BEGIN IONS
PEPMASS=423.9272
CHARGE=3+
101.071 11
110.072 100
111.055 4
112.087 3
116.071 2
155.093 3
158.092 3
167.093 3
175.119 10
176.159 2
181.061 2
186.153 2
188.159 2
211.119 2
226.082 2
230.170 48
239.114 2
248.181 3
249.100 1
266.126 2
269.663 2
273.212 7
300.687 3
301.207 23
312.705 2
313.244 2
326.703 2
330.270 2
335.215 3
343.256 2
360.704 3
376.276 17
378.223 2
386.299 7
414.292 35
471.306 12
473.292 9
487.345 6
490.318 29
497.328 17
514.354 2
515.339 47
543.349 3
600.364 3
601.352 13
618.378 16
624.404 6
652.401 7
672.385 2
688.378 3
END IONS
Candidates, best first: {"(+229.16)-AITHQNK(+229.16)": "99%"}
Modified residues: a TMT 6/10/11-plex tag on the N-terminus and a TMT 6/10/11-plex tag on K7
Chemical formula: C50[13C]8H98N14[15N]2O15
Share of listed intensity explained: 84%
Backbone bonds with an ion: 6 of 6
From protein: Ephrin type-A receptor 4 (EPHA4, P54764)
Location: 958-964
Precursor neutral mass: 1268.760 Da
Peptide ends: one end was not made by the enzyme
Peak identities:
mz,ion
101.071,imm(Q)
110.072,imm(H)
211.119,int TH-CO
230.170,cleaved tag
239.114,int TH
266.126,int HQ
273.212,a1+
301.207,b1+
326.703,b4++
376.276,y1+
378.223,y4++
386.299,a2+
414.292,b2+
473.292,y2-NH3+
487.345,a3+
490.318,y2+
497.328,b3-H2O+
515.339,b3+
600.364,y3-H2O+
601.352,y3-NH3+
618.378,y3+
624.404,a4+
652.401,b4+

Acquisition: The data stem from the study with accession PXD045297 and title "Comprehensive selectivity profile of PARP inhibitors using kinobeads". The specimen is from Homo sapiens. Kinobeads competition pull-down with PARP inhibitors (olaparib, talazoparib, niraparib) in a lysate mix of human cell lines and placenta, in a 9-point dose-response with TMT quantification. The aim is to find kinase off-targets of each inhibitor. Conditions of this sample: material: lysate mix of HEK293, K-562, HepG2 cells and placenta; method: kinobeads pull-down, TMT labelled. Digestion of the proteins employed trypsin.